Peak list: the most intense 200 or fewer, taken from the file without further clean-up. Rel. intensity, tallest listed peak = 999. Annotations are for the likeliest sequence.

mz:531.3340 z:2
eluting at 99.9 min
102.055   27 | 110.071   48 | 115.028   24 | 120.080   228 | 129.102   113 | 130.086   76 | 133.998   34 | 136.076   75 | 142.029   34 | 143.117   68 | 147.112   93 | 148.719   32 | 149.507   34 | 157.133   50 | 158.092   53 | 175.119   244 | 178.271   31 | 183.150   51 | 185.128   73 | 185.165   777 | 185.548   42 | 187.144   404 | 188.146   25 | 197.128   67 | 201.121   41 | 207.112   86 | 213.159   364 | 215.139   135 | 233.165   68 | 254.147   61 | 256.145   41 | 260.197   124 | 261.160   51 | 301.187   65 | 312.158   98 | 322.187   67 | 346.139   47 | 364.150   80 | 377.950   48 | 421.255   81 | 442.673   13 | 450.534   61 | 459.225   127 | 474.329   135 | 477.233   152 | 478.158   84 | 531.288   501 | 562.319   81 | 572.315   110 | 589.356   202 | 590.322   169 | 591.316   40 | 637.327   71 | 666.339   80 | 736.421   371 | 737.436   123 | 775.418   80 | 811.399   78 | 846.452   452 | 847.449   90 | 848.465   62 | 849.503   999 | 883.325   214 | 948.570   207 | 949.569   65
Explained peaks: y1 +K 147.112; y2 +L 260.197; y4 +TL 474.329; y5 +D 589.356; y6 +F 736.421; y7 +L 849.503; y8 +V 948.570; b2 +IV 213.159; y1-H2O 129.102; y1-NH3 130.086; a2 185.165; internal TL-CO 187.144; internal TL-H2O 197.128; internal TL 215.139; internal LF-CO 233.165; internal LF 261.160; internal FDT-H2O 346.139; internal FDT 364.150; internal LFDT 477.233; immonium F 120.080; internal TL-CO isotope 188.146; y8 isotope 949.569
ID: IVLFDTLLK
Posterior probability: 0.99
Mods: none | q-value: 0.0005 | From protein: CAAX prenyl protease (g.17190, A0A1B6G267) | Location: 264-272 | Order not shown by the fragments: T6-L7

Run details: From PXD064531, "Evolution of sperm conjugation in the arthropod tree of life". Enzymatic digestion was performed using trypsin. These spectra were measured on Orbitrap Fusion Lumos.